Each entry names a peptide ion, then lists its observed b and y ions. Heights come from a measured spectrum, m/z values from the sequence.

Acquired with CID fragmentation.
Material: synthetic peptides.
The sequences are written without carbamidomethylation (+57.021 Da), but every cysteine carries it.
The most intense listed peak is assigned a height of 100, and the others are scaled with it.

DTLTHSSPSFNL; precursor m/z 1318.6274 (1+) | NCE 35
393.213	1	y3+
431.214	1	b4+
480.245	1	y4+
568.273	22	b5+
577.298	23	y5+
655.305	42	b6+
664.330	16	y6+
742.337	67	b7+
751.362	7	y7+
839.389	5	b8+
888.421	54	y8+
926.421	9	b9+
989.469	40	y9+
1073.490	48	b10+
1102.553	15	y10+
1187.533	100	b11+
1203.600	60	y11+

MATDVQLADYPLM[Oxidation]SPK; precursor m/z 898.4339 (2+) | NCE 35
304.133	1	b3+
331.198	10	y3+
419.159	5	b4+
478.233	3	y4+
483.734	2	y8++
518.228	13	b5+
519.252	1	y9++
591.317	1	y5+
639.824	3	y11++
646.286	15	b6+
688.370	83	y6+
689.358	13	y12++
746.871	1	y13++
759.371	34	b7+
797.395	8	y14++
830.408	29	b8+
832.914	3	y15++
851.433	43	y7+
945.435	21	b9+
966.460	71	y8+
1037.497	100	y9+
1108.498	40	b10+
1150.581	57	y10+
1205.551	1	b11+
1278.640	53	y11+
1318.635	2	b12+
1377.708	5	y12+
1465.670	10	b13+
1492.735	1	y13+
1552.702	5	b14+
1593.783	1	y14+
1649.755	1	b15+

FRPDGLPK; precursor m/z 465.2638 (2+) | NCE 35
147.113	2	y1+
244.166	44	y2+
265.153	2	y5++
287.143	9	b5++
304.177	7	b2+
313.679	1	y6++
343.685	2	b6++
357.250	1	y3+
392.211	6	b7++
401.230	1	b3+
414.271	30	y4+
516.257	38	b4+
529.298	1	y5+
573.278	4	b5+
626.351	12	y6+
686.362	100	b6+
782.452	1	y7+
783.415	1	b7+

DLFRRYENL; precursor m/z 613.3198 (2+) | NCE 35
229.118	2	b2+
246.145	1	y2+
344.698	3	b5++
347.680	1	y5++
375.187	1	y3+
376.187	1	b3+
425.730	3	y6++
426.230	3	b6++
490.751	24	b7++
499.264	29	y7++
532.288	3	b4+
538.251	7	y4+
555.806	100	y8++
688.389	1	b5+
694.352	3	y5+
850.453	2	y6+
851.452	1	b6+
980.495	4	b7+
997.521	1	y7+
1094.538	1	b8+
1110.605	1	y8+

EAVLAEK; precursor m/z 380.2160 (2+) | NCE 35
147.113	35	y1+
201.087	32	b2+
276.155	21	y2+
280.176	7	y5++
300.155	51	b3+
347.193	49	y3+
413.239	25	b4+
460.277	100	y4+
484.277	12	b5+
559.345	34	y5+
613.319	27	b6+
630.382	7	y6+

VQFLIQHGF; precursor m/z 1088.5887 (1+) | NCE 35
360.167	26	y3+
375.203	8	b3+
488.225	29	y4+
488.287	29	b4+
601.309	33	y5+
601.371	33	b5+
714.393	12	y6+
729.429	16	b6+
861.462	35	y7+
866.488	100	b7+
923.510	64	b8+
989.520	1	y8+

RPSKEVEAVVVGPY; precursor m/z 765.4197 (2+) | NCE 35
254.161	4	b2+
279.134	51	y2+
336.155	39	y3+
341.193	2	b3+
413.725	1	b7++
435.224	21	y4+
449.243	2	b8++
469.288	5	b4+
498.777	21	b9++
534.292	33	y5+
548.311	59	b10++
595.327	4	y11++
597.846	43	b11++
626.356	23	b12++
633.361	6	y6+
638.843	1	y12++
674.883	10	b13++
687.369	2	y13++
697.399	13	b6+
704.398	6	y7+
826.442	13	b7+
833.440	1	y8+
897.479	11	b8+
932.509	1	y9+
996.547	51	b9+
1095.616	97	b10+
1189.646	1	y11+
1194.684	100	b11+
1251.706	57	b12+
1276.678	4	y12+
1373.731	1	y13+

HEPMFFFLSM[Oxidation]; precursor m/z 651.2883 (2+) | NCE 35
253.085	57	y2+
267.109	6	b2+
364.162	1	b3+
366.169	33	y3+
395.173	1	b6++
468.707	4	b7++
495.202	21	b4+
513.238	95	y4+
525.249	12	b8++
568.765	13	b9++
642.270	83	b5+
660.306	16	y5+
789.339	100	b6+
807.375	12	y6+
936.407	57	b7+
938.415	1	y7+
1035.468	3	y8+
1049.491	95	b8+
1136.523	32	b9+
1164.510	1	y9+

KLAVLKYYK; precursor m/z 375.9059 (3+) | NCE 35
121.597	1	b2++
147.113	3	y1+
157.115	1	b3++
237.123	4	y3++
242.186	2	b2+
263.192	1	b5++
301.171	5	y4++
310.176	5	y2+
313.223	1	b3+
327.239	1	b6++
357.713	2	y5++
407.247	7	y6++
408.771	1	b7++
412.292	3	b4+
442.766	27	y7++
473.239	28	y3+
499.308	100	y8++
525.376	4	b5+
601.334	7	y4+
653.471	1	b6+
714.419	4	y5+
813.487	3	y6+
816.534	1	b7+
884.524	1	y7+

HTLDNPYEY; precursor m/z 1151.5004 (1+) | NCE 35
352.198	2	b3+
467.225	29	b4+
474.187	4	y3+
571.240	37	y4+
581.268	100	b5+
678.321	9	b6+
685.283	23	y5+
800.310	2	y6+
841.384	22	b7+
913.394	5	y7+
970.427	75	b8+
1014.441	4	y8+

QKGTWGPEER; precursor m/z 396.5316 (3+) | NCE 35
129.084	8	b2++
175.119	4	y1+
208.119	1	b4++
217.106	4	y3++
257.161	1	b2+
265.632	100	y4++
294.143	57	y5++
301.158	5	b5++
304.162	12	y2+
314.182	2	b3+
329.669	19	b6++
387.182	10	y6++
415.230	5	b4+
433.204	18	y3+
442.717	4	b8++
466.217	4	y8++
507.238	4	b9++
530.257	76	y4+
530.265	76	y9++
587.278	24	y5+
601.309	7	b5+
658.331	9	b6+
755.383	1	b7+
773.358	1	y6+
884.426	1	b8+
931.427	1	y8+

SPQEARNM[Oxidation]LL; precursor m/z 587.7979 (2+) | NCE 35
185.092	5	b2+
245.186	12	y2+
313.151	4	b3+
335.169	1	b6++
367.205	3	y6++
392.191	4	b7++
392.221	4	y3+
442.193	14	b4+
465.709	45	b8++
495.755	19	y8++
506.264	6	y4+
513.230	53	b5+
522.251	100	b9++
544.282	28	y9++
662.365	15	y5+
669.331	11	b6+
733.403	22	y6+
783.374	4	b7+
862.445	21	y7+
930.410	18	b8+
990.504	11	y8+
1043.494	4	b9+

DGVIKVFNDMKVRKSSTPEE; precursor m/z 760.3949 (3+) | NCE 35
257.155	1	b5++
272.124	12	b3+
277.103	1	y2+
374.156	26	y3+
380.224	1	b7++
385.208	5	b4+
389.185	1	y7++
437.245	1	b8++
467.235	1	y8++
475.203	3	y4+
494.759	1	b9++
513.303	3	b5+
516.770	3	y9++
560.279	2	b10++
562.235	1	y5+
580.817	3	y10++
612.372	14	b6+
624.326	6	b11++
646.337	82	y11++
649.268	4	y6+
673.860	6	b12++
703.851	6	y12++
760.872	1	y13++
777.362	4	y7+
815.958	12	b14++
834.406	52	y14++
859.475	7	b15++
873.483	6	b8+
883.941	55	y15++
902.991	5	b16++
933.464	6	y8+
947.988	100	y16++
953.514	78	b17++
988.510	41	b9+
1002.041	18	b18++
1004.530	53	y17++
1032.532	9	y9+
1054.064	1	y18++
1066.562	15	b19++
1082.575	2	y19++
1119.550	3	b10+
1160.627	2	y10+
1247.645	1	b11+
1291.667	3	y11+
1346.714	1	b12+
1406.694	1	y12+
1502.815	1	b13+
1520.737	1	y13+
1667.806	1	y14+
1766.874	1	y15+

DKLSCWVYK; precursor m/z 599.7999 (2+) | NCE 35
244.129	15	b2+
298.166	1	y4++
302.642	1	b5++
310.176	14	y2+
357.213	19	b3+
378.181	1	y5++
395.681	1	b6++
409.245	5	y3+
421.697	1	y6++
444.245	5	b4+
445.215	1	b7++
478.239	1	y7++
542.286	56	y8++
595.324	1	y4+
604.276	1	b5+
755.354	15	y5+
790.355	3	b6+
842.387	100	y6+
889.424	18	b7+
955.471	92	y7+
1052.487	15	b8+